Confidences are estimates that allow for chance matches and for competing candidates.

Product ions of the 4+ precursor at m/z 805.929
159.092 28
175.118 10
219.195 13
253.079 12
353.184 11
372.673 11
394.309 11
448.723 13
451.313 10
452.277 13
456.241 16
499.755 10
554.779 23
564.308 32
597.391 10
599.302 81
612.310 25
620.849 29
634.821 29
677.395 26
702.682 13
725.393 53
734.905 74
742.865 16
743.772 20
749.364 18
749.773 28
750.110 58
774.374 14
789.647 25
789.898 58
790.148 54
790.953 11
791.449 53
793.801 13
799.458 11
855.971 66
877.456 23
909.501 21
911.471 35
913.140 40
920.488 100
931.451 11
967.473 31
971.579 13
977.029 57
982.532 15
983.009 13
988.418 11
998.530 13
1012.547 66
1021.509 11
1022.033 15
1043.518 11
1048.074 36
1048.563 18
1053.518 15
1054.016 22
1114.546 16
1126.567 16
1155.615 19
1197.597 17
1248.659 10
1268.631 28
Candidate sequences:
1. (+304.21)-FC(+57.02)IWSQAALEELDIIYGENGK(+304.21)R: near certain
Matched intensity: 47%
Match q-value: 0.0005
Order not fixed by the main ion series: S5-Q6, Y16-K21
Ions assigned: 159.092 imm W, 175.118 y1, 452.277 b1, 564.308 y7^2, 612.310 b2, 620.849 y8^2, 677.395 y9^2, 725.393 b3, 734.905 y10^2, 791.449 y11^2, 855.971 y12^2, 911.471 b4, 920.488 y13^2, 977.029 y14^2, 1012.547 y15^2, 1048.074 y16^2, 1126.567 b6, 1155.615 y18^2, 1197.597 b7, 1248.659 y19^2, 1268.631 b8

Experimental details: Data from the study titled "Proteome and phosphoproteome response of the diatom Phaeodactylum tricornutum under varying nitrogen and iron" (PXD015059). The sample was sourced from Phaeodactylum tricornutum. The sample: material: cells. Protein cleavage by trypsin. Instrument = LTQ Orbitrap Velos.